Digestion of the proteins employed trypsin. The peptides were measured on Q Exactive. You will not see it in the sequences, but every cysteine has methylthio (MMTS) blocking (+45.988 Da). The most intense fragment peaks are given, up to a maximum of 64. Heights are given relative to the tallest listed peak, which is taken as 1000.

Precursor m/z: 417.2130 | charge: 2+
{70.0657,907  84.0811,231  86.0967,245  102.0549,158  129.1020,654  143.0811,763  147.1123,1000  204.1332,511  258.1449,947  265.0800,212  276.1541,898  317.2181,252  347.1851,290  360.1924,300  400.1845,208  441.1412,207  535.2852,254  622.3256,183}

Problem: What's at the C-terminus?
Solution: Lysine (K).

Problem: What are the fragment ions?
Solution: y1+ +K at 147.1123, y2+ +G at 204.1332, y3+ +L at 317.2181, y5+ +AM[Oxidation] at 535.2852, y6+ +S at 622.3256, y7++ +P at 360.1924, y1-H2O+ at 129.1020, immonium P at 70.0657, immonium K-NH3 at 84.0811, immonium L/I at 86.0967

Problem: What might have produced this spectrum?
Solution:
* NPSAM[Oxidation]LGK, near certain

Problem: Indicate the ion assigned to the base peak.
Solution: The peak at m/z 147.1123 belongs to y1+, i.e. the last residue (K), charge 1+.

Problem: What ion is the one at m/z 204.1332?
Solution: Assignment for m/z 204.1332: y2+, i.e. the last 2 residues (GK), charge 1+.

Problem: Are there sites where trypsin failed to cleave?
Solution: It has none.